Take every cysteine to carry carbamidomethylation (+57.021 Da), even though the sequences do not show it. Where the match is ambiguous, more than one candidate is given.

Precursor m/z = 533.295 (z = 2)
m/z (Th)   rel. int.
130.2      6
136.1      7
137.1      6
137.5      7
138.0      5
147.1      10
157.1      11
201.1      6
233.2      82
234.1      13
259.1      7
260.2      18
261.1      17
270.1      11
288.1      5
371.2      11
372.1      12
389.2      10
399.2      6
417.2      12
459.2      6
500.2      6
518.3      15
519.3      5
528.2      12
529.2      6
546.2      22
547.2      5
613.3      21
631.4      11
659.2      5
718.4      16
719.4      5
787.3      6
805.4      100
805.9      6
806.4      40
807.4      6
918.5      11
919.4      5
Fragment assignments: 147.1 y1, 260.2 y2, 389.2 y3, 518.3 y4, 631.4 y5, 718.4 y6, 805.4 y7, 918.5 y8, 919.4 b8, 130.2 y1-NH3, 371.2 y3-H2O, 372.1 y3-NH3, 500.2 y4-H2O, 613.3 y5-H2O, 417.2 b4-H2O, 659.2 b6-H2O, 233.2 a2, 519.3 y4 13C, 719.4 y6 13C
Best hit: FLSSLEEIK
Chance of being right: 99%
Close rivals: none found
Matched intensity: 63%; Protein: Arsenite-activated ATPase ArsA (Tery_2327, Q112M5); Protein's organism: Trichodesmium erythraeum; Precursor neutral mass: 1064.575 Da; Order not shown by the fragments: none

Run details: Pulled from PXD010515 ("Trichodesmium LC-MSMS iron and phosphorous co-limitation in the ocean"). This sample is of Trichodesmium erythraeum IMS101 origin. Conditions of this sample: strain: IMS101. The protease here was trypsin. The mass spectrometer was Orbitrap Fusion. Fragment m/z values are accurate only to about 0.5.